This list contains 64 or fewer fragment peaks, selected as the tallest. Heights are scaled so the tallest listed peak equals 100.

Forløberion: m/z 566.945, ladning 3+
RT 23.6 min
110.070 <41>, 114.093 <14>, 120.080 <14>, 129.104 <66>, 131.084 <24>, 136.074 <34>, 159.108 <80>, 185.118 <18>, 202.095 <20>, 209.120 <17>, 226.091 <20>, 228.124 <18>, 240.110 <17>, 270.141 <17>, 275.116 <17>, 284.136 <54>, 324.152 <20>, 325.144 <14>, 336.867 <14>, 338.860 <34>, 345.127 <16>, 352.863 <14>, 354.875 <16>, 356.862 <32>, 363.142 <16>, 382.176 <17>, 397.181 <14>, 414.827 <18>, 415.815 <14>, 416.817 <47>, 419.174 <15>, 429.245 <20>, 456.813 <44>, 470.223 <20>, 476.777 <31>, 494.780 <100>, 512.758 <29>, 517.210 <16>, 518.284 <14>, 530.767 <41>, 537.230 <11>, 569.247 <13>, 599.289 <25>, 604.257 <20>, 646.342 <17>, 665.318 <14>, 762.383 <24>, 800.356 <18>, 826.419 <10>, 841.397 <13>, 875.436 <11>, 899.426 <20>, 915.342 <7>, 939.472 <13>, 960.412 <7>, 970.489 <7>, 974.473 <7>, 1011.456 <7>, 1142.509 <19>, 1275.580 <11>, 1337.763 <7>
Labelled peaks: y3 = 284.136; y4 = 470.223; y7 = 800.356; y10 = 1142.509; b4 = 429.245; Imm-H = 110.070
Shortlist:
  SVKNQLDNDSKWHGA: 90%
Modified residues: none; Explained intensity: 13%; Backbone bonds with an ion: 5 of 14; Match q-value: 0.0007; Source protein: Nitrate reductase-like protein NarX (Cgl1186, Q8NR71); Position in protein: 245-259; Species: Corynebacterium glutamicum; Measured neutral mass: 1697.813 Da

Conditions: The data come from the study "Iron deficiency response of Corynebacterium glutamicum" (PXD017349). Sample species: Corynebacterium glutamicum ATCC 13032. Sample details: strain: ATCC 13032; genotype: wild type; material: cells; medium: glucose minimal medium; time: late exponential phase; treatment: regular iron; dose: 36 µM iron. The digesting enzyme was trypsin. Data acquired on TripleTOF 6600.